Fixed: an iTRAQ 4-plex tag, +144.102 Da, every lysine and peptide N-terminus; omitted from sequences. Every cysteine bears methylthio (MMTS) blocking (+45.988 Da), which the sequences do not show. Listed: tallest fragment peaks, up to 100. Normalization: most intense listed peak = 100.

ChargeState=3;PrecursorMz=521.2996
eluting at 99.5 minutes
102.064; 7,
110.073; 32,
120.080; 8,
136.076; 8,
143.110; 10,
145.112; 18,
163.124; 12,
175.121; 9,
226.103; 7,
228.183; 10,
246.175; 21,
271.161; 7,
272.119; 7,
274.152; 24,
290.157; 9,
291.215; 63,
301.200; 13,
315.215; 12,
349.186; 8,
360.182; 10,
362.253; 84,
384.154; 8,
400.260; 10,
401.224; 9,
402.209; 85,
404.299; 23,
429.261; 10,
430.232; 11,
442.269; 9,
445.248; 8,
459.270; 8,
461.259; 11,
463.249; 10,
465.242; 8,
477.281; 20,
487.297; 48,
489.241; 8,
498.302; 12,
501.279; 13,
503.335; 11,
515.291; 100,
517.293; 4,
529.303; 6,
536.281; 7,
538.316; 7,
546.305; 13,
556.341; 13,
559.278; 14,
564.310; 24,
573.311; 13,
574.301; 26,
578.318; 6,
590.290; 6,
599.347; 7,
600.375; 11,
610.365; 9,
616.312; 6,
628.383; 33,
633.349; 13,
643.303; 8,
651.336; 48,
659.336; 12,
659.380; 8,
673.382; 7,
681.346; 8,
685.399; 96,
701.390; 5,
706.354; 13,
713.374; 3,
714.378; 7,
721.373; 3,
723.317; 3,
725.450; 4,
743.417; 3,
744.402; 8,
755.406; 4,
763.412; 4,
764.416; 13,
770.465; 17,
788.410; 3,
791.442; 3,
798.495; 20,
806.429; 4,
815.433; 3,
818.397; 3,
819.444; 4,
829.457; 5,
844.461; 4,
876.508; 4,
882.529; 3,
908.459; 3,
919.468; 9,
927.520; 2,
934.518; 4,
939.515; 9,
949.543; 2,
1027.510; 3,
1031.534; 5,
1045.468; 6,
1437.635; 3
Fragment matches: {"291.215": "y1", "362.253": "y2", "477.281": "y3", "564.310": "y4", "651.336": "y5", "764.416": "y6", "934.518": "y8", "274.152": "b1", "402.209": "b2", "515.291": "b3", "628.383": "b4", "685.399": "b5", "798.495": "b6", "459.270": "y3-H2O", "546.305": "y4-H2O", "610.365": "b4-H2O", "487.297": "a3"}
Proposed peptide: EQLIGLISSDAK
Probability: 99%
Elemental formula: C63[13C]6H120N16[15N]2O22
Error: -12.6 ppm
Explained intensity: 49%
Bond coverage: 11 of 11
Protein: Type I restriction enzyme endonuclease subunit (DN052_08455, A0A2W1KPU1)
Neutral mass: 1560.877 Da
Residues whose order the peaks leave open: none

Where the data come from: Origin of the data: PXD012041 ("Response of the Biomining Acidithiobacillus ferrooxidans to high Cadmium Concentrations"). The sample under study is from Acidithiobacillus ferrooxidans ATCC 53993. Cells washed, sonicated; proteins precipitated, reduced (TCEP), alkylated (MMTS), trypsin-digested, iTRAQ 4-plex labelled (114 control, 115 adapted 100 mM CdSO4, 116 75 mM CdSO4 shock), pooled; nanoLC C18 250 min gradient, TripleTOF 5600 IDA. Sample conditions: strain: ATCC 53993; material: cells; itraq mix: control (114), adapted to 100 mM CdSO4 (115), 60 min shock in 75 mM CdSO4 (116). Proteins were subjected to digestion with trypsin. Instrument: TripleTOF 5600.